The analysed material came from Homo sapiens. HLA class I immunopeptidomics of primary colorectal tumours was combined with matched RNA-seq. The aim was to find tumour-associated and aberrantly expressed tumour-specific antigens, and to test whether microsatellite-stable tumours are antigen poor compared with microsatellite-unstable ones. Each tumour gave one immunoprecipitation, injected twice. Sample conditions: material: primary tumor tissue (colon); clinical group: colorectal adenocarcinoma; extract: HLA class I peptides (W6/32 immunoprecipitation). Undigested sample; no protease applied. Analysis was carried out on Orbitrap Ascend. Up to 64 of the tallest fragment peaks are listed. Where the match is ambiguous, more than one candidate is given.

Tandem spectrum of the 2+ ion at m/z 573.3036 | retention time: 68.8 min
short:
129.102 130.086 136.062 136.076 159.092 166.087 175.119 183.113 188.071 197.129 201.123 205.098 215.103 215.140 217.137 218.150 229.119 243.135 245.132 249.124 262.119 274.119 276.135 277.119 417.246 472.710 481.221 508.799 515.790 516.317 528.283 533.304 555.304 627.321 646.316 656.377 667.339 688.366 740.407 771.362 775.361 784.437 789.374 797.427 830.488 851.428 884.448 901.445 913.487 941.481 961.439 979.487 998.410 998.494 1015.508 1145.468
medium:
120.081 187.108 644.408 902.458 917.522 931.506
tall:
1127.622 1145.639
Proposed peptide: DVFQKFYAK (0.99)
Formula: C56H80N12O14 | Explained intensity: 21% | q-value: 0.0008 | Measured neutral mass: 1144.593 Da | Residues whose order the peaks leave open: F6-Y7, A8-K9
Assignments:
mz,ion
218.150,y2
528.283,y4
656.377,y5
784.437,y6
931.506,y7
515.790,y8^2+
215.103,b2
129.102,y1-H2O
130.086,y1-NH3
201.123,y2-NH3
187.108,a2
120.081,immonium F
136.076,immonium Y